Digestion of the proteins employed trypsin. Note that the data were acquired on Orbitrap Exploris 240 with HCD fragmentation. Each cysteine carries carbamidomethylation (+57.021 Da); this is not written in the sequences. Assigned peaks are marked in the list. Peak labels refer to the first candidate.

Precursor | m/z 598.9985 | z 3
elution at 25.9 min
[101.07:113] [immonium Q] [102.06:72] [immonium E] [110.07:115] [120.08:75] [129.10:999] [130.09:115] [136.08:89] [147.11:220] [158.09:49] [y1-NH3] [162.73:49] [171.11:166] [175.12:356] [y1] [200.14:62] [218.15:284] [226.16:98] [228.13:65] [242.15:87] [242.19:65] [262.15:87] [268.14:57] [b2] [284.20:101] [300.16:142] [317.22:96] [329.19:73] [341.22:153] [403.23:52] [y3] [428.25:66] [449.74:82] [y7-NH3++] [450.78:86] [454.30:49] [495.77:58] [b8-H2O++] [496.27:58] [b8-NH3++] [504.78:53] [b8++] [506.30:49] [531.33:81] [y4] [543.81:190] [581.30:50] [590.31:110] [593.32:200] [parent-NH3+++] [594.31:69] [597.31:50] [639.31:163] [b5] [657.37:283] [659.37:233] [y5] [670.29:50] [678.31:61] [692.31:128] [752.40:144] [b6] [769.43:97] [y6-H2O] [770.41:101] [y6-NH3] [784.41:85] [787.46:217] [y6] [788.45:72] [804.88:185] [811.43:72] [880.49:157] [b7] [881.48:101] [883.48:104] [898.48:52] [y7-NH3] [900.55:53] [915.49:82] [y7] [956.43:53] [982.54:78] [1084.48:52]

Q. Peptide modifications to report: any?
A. Yes, it carries cyclisation to pyroglutamate on the N-terminus.

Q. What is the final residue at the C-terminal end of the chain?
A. Arginine, symbol R.

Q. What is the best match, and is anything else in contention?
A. (-17.03)-QRLEELKQQQKLDR [0.99]

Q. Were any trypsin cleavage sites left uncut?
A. Yes, 3; the enzyme did not cut after R2, K7 and K11.

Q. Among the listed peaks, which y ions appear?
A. y1, y3, y4, y5, y6 and y7.